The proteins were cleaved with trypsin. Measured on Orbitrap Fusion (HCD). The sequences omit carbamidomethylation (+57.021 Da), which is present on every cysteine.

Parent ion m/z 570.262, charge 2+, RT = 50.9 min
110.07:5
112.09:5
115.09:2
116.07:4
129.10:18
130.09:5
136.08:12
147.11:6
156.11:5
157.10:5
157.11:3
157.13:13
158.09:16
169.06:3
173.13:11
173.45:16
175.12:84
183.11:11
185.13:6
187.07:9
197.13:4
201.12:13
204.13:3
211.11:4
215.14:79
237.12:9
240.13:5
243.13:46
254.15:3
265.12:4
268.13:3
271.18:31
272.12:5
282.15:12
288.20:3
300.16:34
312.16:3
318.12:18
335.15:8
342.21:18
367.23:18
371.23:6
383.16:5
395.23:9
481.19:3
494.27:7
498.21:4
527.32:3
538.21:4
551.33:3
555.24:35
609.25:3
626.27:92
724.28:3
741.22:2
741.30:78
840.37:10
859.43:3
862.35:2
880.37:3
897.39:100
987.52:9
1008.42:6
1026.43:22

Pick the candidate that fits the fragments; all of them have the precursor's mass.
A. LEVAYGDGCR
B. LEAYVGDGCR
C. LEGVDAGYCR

Choice C (LEGVDAGYCR). Matched fragment ions of the b and y series: 5 for A, 5 for B and 11 for C.

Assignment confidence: high, 99%
Peaks accounted for:
- 112.09: Imm-R-NH3
- 129.10: int GV-CO
- 136.08: Imm-Y
- 157.10: int GV
- 157.11: y1-H2O
- 158.09: y1-NH3
- 169.06: int EG-H2O
- 175.12: y1
- 187.07: int EG
- 215.14: a2
- 243.13: b2
- 272.12: int GVD
- 282.15: b3-H2O
- 300.16: b3
- 318.12: y2-NH3
- 335.15: y2
- 481.19: y3-NH3
- 498.21: y3
- 538.21: y4-NH3
- 555.24: y4
- 609.25: y5-NH3
- 626.27: y5
- 724.28: y6-NH3
- 741.30: y6
- 840.37: y7
- 880.37: y8-NH3
- 897.39: y8
- 1008.42: y9-H2O
- 1026.43: y9